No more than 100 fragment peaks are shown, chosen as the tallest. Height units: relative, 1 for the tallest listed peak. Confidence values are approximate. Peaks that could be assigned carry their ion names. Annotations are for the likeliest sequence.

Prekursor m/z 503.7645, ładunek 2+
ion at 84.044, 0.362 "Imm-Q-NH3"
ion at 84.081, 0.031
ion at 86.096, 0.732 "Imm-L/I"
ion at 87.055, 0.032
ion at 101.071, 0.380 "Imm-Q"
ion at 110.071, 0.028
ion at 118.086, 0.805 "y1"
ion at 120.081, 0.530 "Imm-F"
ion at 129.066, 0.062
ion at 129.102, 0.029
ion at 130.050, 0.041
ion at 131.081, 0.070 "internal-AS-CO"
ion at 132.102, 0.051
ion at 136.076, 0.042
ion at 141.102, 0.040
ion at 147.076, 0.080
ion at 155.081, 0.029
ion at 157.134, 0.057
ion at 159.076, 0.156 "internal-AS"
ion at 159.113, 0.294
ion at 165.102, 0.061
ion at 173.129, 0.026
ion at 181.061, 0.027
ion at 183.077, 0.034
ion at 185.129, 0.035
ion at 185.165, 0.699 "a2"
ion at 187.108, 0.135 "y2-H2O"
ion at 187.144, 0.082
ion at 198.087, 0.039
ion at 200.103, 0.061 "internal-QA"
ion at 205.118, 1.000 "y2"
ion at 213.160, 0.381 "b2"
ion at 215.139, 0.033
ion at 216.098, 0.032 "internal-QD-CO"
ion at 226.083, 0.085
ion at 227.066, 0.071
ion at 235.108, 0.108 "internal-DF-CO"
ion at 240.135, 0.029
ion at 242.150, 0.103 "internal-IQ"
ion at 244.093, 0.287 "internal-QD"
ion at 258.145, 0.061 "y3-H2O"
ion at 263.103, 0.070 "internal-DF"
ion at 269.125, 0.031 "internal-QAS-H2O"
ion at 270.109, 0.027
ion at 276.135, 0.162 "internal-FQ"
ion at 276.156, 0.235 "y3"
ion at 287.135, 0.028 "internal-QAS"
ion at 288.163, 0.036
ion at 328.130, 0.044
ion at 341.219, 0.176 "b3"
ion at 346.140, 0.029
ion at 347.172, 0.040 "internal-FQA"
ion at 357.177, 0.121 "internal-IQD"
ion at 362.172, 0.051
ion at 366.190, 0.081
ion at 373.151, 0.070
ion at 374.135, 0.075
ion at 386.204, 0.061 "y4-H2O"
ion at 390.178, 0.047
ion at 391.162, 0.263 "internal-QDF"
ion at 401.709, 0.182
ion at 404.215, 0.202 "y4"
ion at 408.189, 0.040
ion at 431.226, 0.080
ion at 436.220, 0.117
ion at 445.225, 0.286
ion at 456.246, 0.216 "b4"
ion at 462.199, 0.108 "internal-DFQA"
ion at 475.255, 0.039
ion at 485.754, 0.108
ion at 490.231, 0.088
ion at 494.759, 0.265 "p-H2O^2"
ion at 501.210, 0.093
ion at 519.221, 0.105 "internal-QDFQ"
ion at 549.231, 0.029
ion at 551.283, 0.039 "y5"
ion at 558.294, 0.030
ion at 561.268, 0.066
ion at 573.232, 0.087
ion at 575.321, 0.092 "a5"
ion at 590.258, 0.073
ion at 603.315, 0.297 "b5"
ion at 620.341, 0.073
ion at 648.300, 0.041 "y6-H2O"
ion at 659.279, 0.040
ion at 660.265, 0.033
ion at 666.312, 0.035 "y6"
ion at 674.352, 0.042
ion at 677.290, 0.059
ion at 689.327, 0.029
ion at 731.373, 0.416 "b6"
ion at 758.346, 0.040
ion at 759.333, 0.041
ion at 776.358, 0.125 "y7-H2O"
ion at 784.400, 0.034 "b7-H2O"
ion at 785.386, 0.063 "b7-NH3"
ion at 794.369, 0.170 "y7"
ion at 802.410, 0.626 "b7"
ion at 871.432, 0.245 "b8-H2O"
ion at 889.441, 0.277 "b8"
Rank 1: VIQDFQASV
How sure: high
Lower-ranked matches: n/a
Modified residues: none | Chemical formula: C45H71N11O15 | Theoretical neutral mass: 1005.5131 Da | Matched intensity: 75% | Cleavages seen: 7 of 8 | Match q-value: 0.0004

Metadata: Organism: Homo sapiens. Conditions of this sample: run type: fraction series; strain: SK-N-MC expressing HLA-A*02:01; material: cells; health: Ewing sarcoma; treatment: interferon gamma; dose: 100 IU/mL; time: 24 h; extract: HLA class I peptides (bb7.2 immunoprecipitation); fraction: 7. Peptides analyzed as is, no protease digest. The mass spectrometer used was Orbitrap Fusion, with HCD as the fragmentation method.